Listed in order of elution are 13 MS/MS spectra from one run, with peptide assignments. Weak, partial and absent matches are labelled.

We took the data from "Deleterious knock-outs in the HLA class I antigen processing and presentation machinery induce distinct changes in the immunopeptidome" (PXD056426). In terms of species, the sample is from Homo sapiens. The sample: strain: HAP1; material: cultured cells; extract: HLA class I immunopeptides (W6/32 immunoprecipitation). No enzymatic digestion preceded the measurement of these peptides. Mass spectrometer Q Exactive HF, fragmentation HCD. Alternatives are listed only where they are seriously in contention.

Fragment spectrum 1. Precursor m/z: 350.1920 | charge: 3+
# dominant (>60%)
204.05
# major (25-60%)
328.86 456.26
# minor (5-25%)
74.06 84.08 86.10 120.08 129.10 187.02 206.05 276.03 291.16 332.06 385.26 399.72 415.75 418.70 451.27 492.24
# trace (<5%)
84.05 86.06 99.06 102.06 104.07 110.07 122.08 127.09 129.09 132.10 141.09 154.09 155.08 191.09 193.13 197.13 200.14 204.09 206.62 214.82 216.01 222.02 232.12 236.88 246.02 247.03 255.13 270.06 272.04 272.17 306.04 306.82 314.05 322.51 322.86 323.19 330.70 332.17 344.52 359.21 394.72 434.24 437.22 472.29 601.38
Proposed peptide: M(ox)ATRTSPRL
Est. probability: 90%
Mass error: +4.4 ppm
Backbone bonds with an ion: 5 of 8
From protein: Centromere protein F (CENPF, P49454)
Identified fragments: 328.86 -> precursor-CH4SO³⁺, 74.06 -> Imm-T, 86.10 -> Imm-L/I, 415.75 -> y7²⁺, 385.26 -> y3, 451.27 -> y8²⁺, 132.10 -> y1, 191.09 -> a2, 472.29 -> y4, 344.52 -> precursor-NH3³⁺, 155.08 -> b2-CH4SO, 193.13 -> y3²⁺

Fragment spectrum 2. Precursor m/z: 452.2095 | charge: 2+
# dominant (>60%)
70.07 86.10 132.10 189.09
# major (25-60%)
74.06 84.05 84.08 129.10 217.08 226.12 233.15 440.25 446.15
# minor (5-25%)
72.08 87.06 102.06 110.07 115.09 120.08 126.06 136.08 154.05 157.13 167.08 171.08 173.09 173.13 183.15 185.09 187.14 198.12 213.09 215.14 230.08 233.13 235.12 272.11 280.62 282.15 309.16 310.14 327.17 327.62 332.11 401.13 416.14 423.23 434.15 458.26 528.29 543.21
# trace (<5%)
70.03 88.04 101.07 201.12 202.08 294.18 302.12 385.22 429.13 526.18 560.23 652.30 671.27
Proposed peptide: SEDNPQTL
Est. probability: 99%
Mass error: +7.0 ppm
Backbone bonds with an ion: 6 of 7
Identified fragments: 86.10 -> Imm-L/I, 189.09 -> a2, 132.10 -> y1, 70.07 -> Imm-P, 74.06 -> Imm-T, 226.12 -> int(PQ), 217.08 -> b2, 233.15 -> y2, 446.15 -> b4, 84.05 -> Imm-E-H2O, 440.25 -> y4-H2O, 215.14 -> y2-H2O, 332.11 -> b3, 327.17 -> int(PQT), 102.06 -> Imm-E, 230.08 -> int(DN), 309.16 -> int(PQT-H2O), 87.06 -> Imm-N, 458.26 -> y4, 543.21 -> b5, 198.12 -> int(PQ-CO), 526.18 -> b5-NH3, 101.07 -> Imm-Q, 202.08 -> int(DN-CO), 429.13 -> b4-NH3, 671.27 -> b6, 88.04 -> Imm-D

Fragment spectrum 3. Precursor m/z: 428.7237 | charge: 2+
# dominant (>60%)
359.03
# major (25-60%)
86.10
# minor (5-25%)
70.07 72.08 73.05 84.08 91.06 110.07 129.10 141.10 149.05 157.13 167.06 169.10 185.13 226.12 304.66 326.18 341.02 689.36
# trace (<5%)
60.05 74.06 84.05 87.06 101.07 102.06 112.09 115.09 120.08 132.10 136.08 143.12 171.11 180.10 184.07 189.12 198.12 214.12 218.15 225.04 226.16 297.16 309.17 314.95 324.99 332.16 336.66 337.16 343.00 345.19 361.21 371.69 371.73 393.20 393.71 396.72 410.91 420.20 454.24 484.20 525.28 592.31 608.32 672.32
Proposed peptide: ALM(ox)AGAHGL
Est. probability: 99%
Mass error: +6.5 ppm
Backbone bonds with an ion: 7 of 8
From protein: Solute carrier family 2, facilitated glucose transporter member 6 (SLC2A6, Q9UGQ3)
Identified fragments: 86.10 -> Imm-L/I, 157.13 -> a2, 185.13 -> b2, 110.07 -> Imm-H, 304.66 -> y7-CH4SO²⁺, 326.18 -> y3, 525.28 -> y6, 672.32 -> y7, 608.32 -> y7-CH4SO, 454.24 -> y5, 132.10 -> y1, 337.16 -> int(AGAH), 336.66 -> y7²⁺, 396.72 -> precursor-CH4SO²⁺, 393.20 -> y8²⁺, 332.16 -> b3, 361.21 -> y8-CH4SO²⁺, 189.12 -> y2, 171.11 -> y2-H2O

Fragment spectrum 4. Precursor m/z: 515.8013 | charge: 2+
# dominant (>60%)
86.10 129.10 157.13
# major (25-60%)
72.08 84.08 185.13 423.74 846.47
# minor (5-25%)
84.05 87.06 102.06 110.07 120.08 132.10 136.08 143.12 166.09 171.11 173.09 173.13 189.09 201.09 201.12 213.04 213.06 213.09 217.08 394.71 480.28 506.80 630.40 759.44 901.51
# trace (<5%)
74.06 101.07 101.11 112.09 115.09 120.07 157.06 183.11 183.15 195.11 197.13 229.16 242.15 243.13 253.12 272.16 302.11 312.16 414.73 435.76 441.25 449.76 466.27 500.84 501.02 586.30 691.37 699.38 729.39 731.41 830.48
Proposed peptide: ALSEDIRKV
Est. probability: 99%
Mass error: +6.0 ppm
Backbone bonds with an ion: 4 of 8
From protein: Rootletin (CROCC, Q5TZA2)
Identified fragments: 157.13 -> a2, 86.10 -> Imm-L/I, 84.08 -> Imm-K-NH3, 846.47 -> y7, 185.13 -> b2, 423.74 -> y7²⁺, 72.08 -> Imm-V, 630.40 -> y5, 759.44 -> y6, 480.28 -> y8²⁺, 102.06 -> Imm-E, 84.05 -> Imm-E-H2O, 217.08 -> int(SE), 173.13 -> int(LS-CO), 506.80 -> precursor-H2O²⁺, 189.09 -> int(SE-CO), 201.12 -> int(LS), 229.16 -> y2-NH3, 101.11 -> Imm-K, 112.09 -> Imm-R-NH3, 272.16 -> b3, 414.73 -> y7-H2O²⁺, 183.11 -> int(LS-H2O)

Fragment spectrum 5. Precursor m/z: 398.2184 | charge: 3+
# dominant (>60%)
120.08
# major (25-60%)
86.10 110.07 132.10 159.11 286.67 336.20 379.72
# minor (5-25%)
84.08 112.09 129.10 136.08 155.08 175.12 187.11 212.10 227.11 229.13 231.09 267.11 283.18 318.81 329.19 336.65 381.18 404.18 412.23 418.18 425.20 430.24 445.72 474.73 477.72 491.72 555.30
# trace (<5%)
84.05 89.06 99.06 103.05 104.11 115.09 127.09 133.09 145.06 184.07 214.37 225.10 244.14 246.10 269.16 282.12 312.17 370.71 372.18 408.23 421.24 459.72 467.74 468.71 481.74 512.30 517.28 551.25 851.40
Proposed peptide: HEQKDIPGGVL
Est. probability: 70%
Lower-ranked matches: something else (prob. 30%)
Identified fragments: 86.10 -> Imm-L/I, 132.10 -> y1, 110.07 -> Imm-H, 84.08 -> Imm-K-NH3, 267.11 -> b2, 481.74 -> b9²⁺, 84.05 -> Imm-E-H2O

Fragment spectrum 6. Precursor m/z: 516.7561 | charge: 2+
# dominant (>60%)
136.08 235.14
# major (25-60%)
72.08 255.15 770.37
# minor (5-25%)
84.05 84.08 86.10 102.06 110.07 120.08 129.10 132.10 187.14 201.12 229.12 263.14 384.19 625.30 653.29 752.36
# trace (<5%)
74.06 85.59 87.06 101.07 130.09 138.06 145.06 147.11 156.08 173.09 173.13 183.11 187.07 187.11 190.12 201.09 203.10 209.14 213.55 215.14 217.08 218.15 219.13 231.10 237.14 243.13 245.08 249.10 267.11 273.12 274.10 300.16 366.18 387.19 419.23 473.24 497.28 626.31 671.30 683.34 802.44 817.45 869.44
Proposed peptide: YVSGELEHV
Est. probability: 99%
Mass error: +5.1 ppm
Backbone bonds with an ion: 6 of 8
From protein: ATP-dependent 6-phosphofructokinase, liver type (PFKL, P17858)
Identified fragments: 235.14 -> a2, 136.08 -> Imm-Y, 72.08 -> Imm-V, 255.15 -> y2, 770.37 -> y7, 86.10 -> Imm-L/I, 263.14 -> b2, 110.07 -> Imm-H, 384.19 -> y3, 102.06 -> Imm-E, 84.05 -> Imm-E-H2O, 752.36 -> y7-H2O, 274.10 -> int(SGE), 215.14 -> int(EL-CO), 683.34 -> y6, 497.28 -> y4, 366.18 -> y3-H2O, 869.44 -> y8, 267.11 -> int(EH), 243.13 -> int(EL), 237.14 -> y2-H2O, 387.19 -> int(SGEL), 187.11 -> int(VS), 249.10 -> int(EH-H2O), 300.16 -> int(GEL), 145.06 -> int(SG), 187.07 -> int(GE)

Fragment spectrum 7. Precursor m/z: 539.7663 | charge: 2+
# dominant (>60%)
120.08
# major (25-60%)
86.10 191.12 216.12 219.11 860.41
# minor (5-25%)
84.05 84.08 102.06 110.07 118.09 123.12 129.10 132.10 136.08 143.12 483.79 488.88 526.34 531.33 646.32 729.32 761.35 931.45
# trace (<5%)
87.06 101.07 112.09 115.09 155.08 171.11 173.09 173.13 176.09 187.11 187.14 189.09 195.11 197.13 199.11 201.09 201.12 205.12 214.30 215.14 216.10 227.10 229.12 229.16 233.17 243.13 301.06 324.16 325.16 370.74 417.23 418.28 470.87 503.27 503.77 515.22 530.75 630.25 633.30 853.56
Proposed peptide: FAVDNREDL
Est. probability: 99%
Mass error: +8.3 ppm
Backbone bonds with an ion: 5 of 8
From protein: Rhotekin-2 (RTKN2, Q8IZC4)
Identified fragments: 120.08 -> Imm-F, 191.12 -> a2, 219.11 -> b2, 86.10 -> Imm-L/I, 860.41 -> y7, 646.32 -> y5, 761.35 -> y6, 931.45 -> y8, 132.10 -> y1, 102.06 -> Imm-E, 84.05 -> Imm-E-H2O, 143.12 -> int(AV-CO), 229.12 -> y2-H2O, 171.11 -> int(AV), 87.06 -> Imm-N, 515.22 -> int(DNRE), 112.09 -> Imm-R-NH3

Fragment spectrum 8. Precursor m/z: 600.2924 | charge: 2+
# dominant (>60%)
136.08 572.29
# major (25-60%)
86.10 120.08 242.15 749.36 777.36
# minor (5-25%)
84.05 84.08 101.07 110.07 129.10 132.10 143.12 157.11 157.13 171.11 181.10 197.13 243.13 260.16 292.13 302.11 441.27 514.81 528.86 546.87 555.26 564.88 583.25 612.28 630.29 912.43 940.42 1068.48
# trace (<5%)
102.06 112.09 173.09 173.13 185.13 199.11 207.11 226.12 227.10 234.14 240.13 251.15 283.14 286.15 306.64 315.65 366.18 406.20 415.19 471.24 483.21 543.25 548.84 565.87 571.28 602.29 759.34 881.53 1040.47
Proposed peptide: REEQSFYQL
Est. probability: 99%
Mass error: +7.0 ppm
Backbone bonds with an ion: 7 of 8
From protein: Protocadherin Fat 4 (FAT4, Q6V0I7)
Identified fragments: 136.08 -> Imm-Y, 120.08 -> Imm-F, 777.36 -> b6, 86.10 -> Imm-L/I, 242.15 -> y2-H2O, 749.36 -> a6, 101.07 -> Imm-Q, 630.29 -> b5, 243.13 -> y2-NH3, 940.42 -> b7, 912.43 -> a7, 84.05 -> Imm-E-H2O, 132.10 -> y1, 292.13 -> int(YQ), 612.28 -> b5-H2O, 260.16 -> y2, 1068.48 -> b8, 112.09 -> Imm-R-NH3, 306.64 -> b5-H2O²⁺, 102.06 -> Imm-E, 286.15 -> b2, 543.25 -> b4, 415.19 -> b3, 406.20 -> y3-NH3, 602.29 -> a5, 315.65 -> b5²⁺, 759.34 -> b6-H2O

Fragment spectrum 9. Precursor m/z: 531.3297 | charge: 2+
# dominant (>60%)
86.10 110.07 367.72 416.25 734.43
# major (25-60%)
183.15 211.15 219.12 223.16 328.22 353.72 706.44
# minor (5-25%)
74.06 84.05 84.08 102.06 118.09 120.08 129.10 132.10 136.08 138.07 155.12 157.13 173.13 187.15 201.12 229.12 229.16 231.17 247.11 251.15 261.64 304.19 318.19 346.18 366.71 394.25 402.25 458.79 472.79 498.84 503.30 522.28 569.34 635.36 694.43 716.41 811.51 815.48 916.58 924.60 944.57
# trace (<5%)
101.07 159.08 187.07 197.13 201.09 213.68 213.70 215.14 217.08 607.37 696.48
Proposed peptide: HLDRLVPLV
Est. probability: 99%
Mass error: +5.2 ppm
Backbone bonds with an ion: 8 of 8
From protein: Cullin-associated NEDD8-dissociated protein 2 (CAND2, O75155)
Identified fragments: 416.25 -> b7²⁺, 367.72 -> b6²⁺, 110.07 -> Imm-H, 734.43 -> b6, 86.10 -> Imm-L/I, 211.15 -> int(PL), 183.15 -> int(PL-CO), 328.22 -> y3, 706.44 -> a6, 223.16 -> a2, 251.15 -> b2, 472.79 -> b8²⁺, 811.51 -> y7, 924.60 -> y8, 118.09 -> y1, 261.64 -> b4²⁺, 635.36 -> b5, 231.17 -> y2, 318.19 -> b5²⁺, 201.12 -> int(LD-CO), 944.57 -> b8, 916.58 -> a8, 229.12 -> int(LD), 522.28 -> b4, 696.48 -> y6, 607.37 -> a5, 197.13 -> int(VP)

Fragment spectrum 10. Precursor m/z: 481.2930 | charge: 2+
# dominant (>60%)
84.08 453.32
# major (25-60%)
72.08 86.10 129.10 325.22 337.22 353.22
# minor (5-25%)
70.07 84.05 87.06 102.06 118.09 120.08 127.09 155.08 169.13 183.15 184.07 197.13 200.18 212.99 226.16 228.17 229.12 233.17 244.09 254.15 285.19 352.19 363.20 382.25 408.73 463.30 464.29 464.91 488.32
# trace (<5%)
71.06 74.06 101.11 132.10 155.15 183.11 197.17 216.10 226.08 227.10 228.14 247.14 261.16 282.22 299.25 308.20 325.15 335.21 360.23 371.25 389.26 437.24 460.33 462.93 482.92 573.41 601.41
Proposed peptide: KLFVINEV
Est. probability: 95%
Mass error: +7.3 ppm
Backbone bonds with an ion: 4 of 7
From protein: Ribosome biogenesis protein BRX1 homolog (BRIX1, Q8TDN6)
Identified fragments: 84.08 -> Imm-K-NH3, 86.10 -> Imm-L/I, 72.08 -> Imm-V, 118.09 -> y1, 102.06 -> Imm-E, 229.12 -> y2-H2O, 120.08 -> Imm-F, 488.32 -> b4, 84.05 -> Imm-E-H2O, 87.06 -> Imm-N, 601.41 -> b5, 101.11 -> a1, 389.26 -> b3, 573.41 -> a5, 371.25 -> b3-H2O, 460.33 -> a4

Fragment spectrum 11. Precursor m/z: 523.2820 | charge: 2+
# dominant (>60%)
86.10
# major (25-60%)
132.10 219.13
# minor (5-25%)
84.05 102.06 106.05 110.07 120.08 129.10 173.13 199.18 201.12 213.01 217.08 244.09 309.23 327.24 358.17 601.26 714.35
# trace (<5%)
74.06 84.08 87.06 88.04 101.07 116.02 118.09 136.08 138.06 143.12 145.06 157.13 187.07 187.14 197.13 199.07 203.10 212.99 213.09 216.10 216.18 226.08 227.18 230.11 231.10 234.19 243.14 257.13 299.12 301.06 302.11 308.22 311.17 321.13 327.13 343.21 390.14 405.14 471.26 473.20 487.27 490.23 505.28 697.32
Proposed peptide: NETQQIISL
Est. probability: 99%
Mass error: +4.1 ppm
Backbone bonds with an ion: 6 of 8
From protein: RUN and FYVE domain-containing protein 2 (RUFY2, Q8WXA3)
Identified fragments: 86.10 -> Imm-L/I, 219.13 -> y2, 132.10 -> y1, 201.12 -> y2-H2O, 601.26 -> b5, 199.18 -> int(II-CO), 102.06 -> Imm-E, 244.09 -> b2, 84.05 -> Imm-E-H2O, 358.17 -> int(TQQ), 714.35 -> b6, 231.10 -> int(ET), 227.18 -> int(II), 101.07 -> Imm-Q, 213.09 -> int(ET-H2O), 257.13 -> int(QQ), 74.06 -> Imm-T, 203.10 -> int(ET-CO), 230.11 -> int(TQ), 697.32 -> b6-NH3, 226.08 -> b2-H2O, 87.06 -> a1, 473.20 -> b4, 327.13 -> b3-H2O, 471.26 -> int(TQQI), 216.10 -> a2

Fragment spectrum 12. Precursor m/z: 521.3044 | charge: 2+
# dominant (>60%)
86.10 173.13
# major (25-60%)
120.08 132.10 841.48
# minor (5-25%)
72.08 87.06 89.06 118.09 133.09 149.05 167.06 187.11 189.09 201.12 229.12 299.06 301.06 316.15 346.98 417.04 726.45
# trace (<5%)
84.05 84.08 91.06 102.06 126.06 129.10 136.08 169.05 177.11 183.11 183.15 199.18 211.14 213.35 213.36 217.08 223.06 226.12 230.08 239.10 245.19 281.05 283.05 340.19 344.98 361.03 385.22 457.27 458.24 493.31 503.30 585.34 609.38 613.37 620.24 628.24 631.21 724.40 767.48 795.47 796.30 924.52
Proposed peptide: SLDLRPLEV
Est. probability: 99%
Mass error: +7.3 ppm
Backbone bonds with an ion: 6 of 8
From protein: Acetylcholinesterase (ACHE, P22303)
Identified fragments: 86.10 -> Imm-L/I, 173.13 -> a2, 841.48 -> y7, 72.08 -> Imm-V, 201.12 -> b2, 726.45 -> y6, 118.09 -> y1, 229.12 -> y2-H2O, 316.15 -> b3, 613.37 -> y5, 102.06 -> Imm-E, 924.52 -> b8, 795.47 -> b7, 385.22 -> int(DLR), 585.34 -> b5, 211.14 -> int(PL), 183.15 -> int(PL-CO), 457.27 -> y4, 340.19 -> int(PLE), 183.11 -> b2-H2O, 84.05 -> Imm-E-H2O, 767.48 -> a7

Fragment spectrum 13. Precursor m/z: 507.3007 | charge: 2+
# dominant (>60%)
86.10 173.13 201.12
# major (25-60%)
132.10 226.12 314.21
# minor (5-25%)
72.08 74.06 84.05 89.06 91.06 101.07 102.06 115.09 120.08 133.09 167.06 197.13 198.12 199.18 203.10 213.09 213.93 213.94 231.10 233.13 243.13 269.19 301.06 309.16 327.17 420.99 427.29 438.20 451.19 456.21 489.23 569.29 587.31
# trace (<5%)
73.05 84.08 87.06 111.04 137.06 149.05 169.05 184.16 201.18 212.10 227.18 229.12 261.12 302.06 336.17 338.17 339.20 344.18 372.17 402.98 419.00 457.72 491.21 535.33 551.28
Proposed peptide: SIILPQTEL
Est. probability: 95%
Mass error: +6.3 ppm
Backbone bonds with an ion: 4 of 8
From protein: Guanine nucleotide exchange factor C9orf72 (C9orf72, Q96LT7)
Identified fragments: 173.13 -> a2, 86.10 -> Imm-L/I, 201.12 -> b2, 226.12 -> int(PQ), 314.21 -> b3, 132.10 -> y1, 309.16 -> int(PQT-H2O), 102.06 -> Imm-E, 243.13 -> y2-H2O, 327.17 -> int(PQT), 587.31 -> y5, 231.10 -> int(TE), 456.21 -> int(PQTE), 569.29 -> y5-H2O, 84.05 -> Imm-E-H2O, 199.18 -> int(II-CO), 74.06 -> Imm-T, 203.10 -> int(TE-CO), 427.29 -> b4, 101.07 -> Imm-Q, 213.09 -> int(TE-H2O), 198.12 -> int(PQ-CO), 227.18 -> int(II), 344.18 -> y3-H2O, 339.20 -> int(LPQ)